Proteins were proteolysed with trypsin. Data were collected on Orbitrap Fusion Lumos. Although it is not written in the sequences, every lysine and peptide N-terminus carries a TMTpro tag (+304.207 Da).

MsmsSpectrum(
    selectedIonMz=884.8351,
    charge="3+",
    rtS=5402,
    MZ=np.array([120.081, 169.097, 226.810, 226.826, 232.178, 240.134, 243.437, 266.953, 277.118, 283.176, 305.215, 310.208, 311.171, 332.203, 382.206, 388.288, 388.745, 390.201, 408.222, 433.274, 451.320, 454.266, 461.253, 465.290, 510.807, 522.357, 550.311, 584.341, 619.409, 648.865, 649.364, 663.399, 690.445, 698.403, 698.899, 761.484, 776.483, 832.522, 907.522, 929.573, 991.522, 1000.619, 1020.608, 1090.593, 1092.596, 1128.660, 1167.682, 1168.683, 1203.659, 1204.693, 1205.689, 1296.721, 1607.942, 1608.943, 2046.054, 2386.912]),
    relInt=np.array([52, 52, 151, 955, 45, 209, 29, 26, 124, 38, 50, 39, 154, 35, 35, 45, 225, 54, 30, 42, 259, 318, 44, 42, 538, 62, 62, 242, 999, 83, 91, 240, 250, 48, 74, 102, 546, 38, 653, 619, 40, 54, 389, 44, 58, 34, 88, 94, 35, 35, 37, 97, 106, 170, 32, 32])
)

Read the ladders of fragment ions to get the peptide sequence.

The neutral mass calculated from the precursor m/z 884.8351 and charge 3+ is 2651.483 Da.

With water plus a proton (19.018) as the starting point, the y ladder from the C-terminus reads:
y1 451.320: +432.302 = K(+304.21)
y2 522.357: +71.037 = A
y3 619.409: +97.052 = P
y4 690.445: +71.036 = A
y5 761.484: +71.039 = A
y6 832.522: +71.038 = A
y7 929.573: +97.051 = P
y8 1000.619: +71.046 = A
y(n) 1128.660: +128.041 = perhaps Q, or A + G (order unknown)
Step from the final y ion to the whole peptide (MH+): 1523.83 = a stretch of undetermined residues

b ladder, read from the N-terminal end, beginning with a proton (1.007):
b(n) 550.311: +549.304 = perhaps M + N, after taking off the terminal +304.21 (order unknown)
b(n) 663.399: +113.088 = L/I
b(n) 776.483: +113.084 = L/I
b(n) 907.522: +131.039 = M
b(n) 1020.608: +113.086 = L/I
b(n) 1167.682: +147.074 = F
b(n) 1296.721: +129.039 = E

Given the precursor mass, the b ion at 1296.721 and the y ion at 1128.660 break bonds that are 228.12 apart: perhaps D + L/I, or E + V (order unknown)

These steps get as far as (549.304 Da)LLMLFE(228.12 Da)(128.041 Da)APAAAPAK, leaving the gaps open. Mass does not tell L from I, so L stands for either.

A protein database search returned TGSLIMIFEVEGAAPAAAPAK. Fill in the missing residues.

[TMTpro]-TGS accounts for the 549.304 gap (calc. 549.308).
VE accounts for the 228.12 gap (calc. 228.111).
GA accounts for the 128.041 gap (calc. 128.059).
Its calculated mass is 2651.485 Da, and the precursor gives 2651.483.

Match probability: 0.99
Annotated peaks:
* 451.32 = y1
* 522.36 = y2
* 619.41 = y3
* 310.21 = y3^2
* 690.45 = y4
* 761.48 = y5
* 832.52 = y6
* 929.57 = y7
* 465.29 = y7^2
* 1000.62 = y8
* 1128.66 = y10
* 550.31 = b3
* 663.40 = b4
* 776.48 = b5
* 907.52 = b6
* 1020.61 = b7
* 1167.68 = b8
* 1296.72 = b9
* 169.10 = int(AP)
* 240.13 = int(AAP)
* 277.12 = int(FE)
* 311.17 = int(AAPA)
* 390.20 = int(IFE)
* 408.22 = int(PAAAP)
* 120.08 = imm F
* 305.22 = tag ion
* 1168.68 = b8+i